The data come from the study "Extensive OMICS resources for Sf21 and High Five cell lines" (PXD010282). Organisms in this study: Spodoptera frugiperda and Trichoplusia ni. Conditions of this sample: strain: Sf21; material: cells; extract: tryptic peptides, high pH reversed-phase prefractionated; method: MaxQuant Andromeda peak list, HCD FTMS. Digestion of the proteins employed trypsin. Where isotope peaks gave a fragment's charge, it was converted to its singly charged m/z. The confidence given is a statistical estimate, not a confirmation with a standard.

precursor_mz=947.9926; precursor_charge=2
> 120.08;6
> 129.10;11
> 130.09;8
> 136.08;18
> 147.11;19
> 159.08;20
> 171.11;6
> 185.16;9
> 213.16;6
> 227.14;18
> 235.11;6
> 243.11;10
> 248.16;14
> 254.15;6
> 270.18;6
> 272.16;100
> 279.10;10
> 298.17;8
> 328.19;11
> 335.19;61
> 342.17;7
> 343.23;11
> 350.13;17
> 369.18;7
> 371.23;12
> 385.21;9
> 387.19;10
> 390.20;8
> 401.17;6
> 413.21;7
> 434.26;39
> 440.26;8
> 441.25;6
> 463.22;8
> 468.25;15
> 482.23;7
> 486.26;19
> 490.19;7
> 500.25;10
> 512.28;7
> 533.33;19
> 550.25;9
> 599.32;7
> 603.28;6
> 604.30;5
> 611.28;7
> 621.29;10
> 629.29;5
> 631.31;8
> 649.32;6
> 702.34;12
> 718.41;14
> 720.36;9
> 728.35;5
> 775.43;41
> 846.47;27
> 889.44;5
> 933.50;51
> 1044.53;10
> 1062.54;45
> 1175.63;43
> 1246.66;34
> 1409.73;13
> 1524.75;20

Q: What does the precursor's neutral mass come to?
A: Multiplying (m/z − 1.00728) by 2 gives a neutral mass of 1893.971 Da.

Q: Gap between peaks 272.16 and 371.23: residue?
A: The separation is 99.07, consistent with valine (V) at residue mass 99.07.

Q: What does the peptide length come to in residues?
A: Residue count: 19.

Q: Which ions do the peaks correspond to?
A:
mz,ion
147.11,y1
248.16,y2
335.19,y3
434.26,y4
533.33,y5
718.41,y7
775.43,y8
846.47,y9
933.50,y10
1062.54,y11
1175.63,y12
1246.66,y13
1409.73,y14
1524.75,y15
159.08,b2
272.16,b3
371.23,b4
486.26,b5
649.32,b6
720.36,b7
129.10,y1-H2O
130.09,y1-NH3
1044.53,y11-H2O
254.15,b3-H2O
468.25,b5-H2O
631.31,b6-H2O
702.34,b7-H2O
343.23,a4
171.11,internal GL
185.16,internal LV-CO
213.16,internal LV
235.11,internal YA
243.11,internal GGQ
270.18,internal GLV
279.10,internal DY
328.19,internal LVD
350.13,internal DYA
385.21,internal GLVD
463.22,internal DYAL
136.08,immonium Y

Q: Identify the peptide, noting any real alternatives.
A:
1) TGLVDYALESAGGQVVSTK, probability 99%

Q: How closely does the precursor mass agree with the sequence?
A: Error +1.2 ppm vs. calculated m/z 947.9915.

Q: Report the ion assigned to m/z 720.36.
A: The identity of the m/z 720.36 peak is b7: the first 7 residues (TGLVDYA), charge 1+.

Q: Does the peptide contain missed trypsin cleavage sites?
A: No missed cleavages.

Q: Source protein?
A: Klaroid protein (LOC118264038, A0A9R0EGD7, Spodoptera frugiperda), residues 609 to 627 (shared; other genes: 1).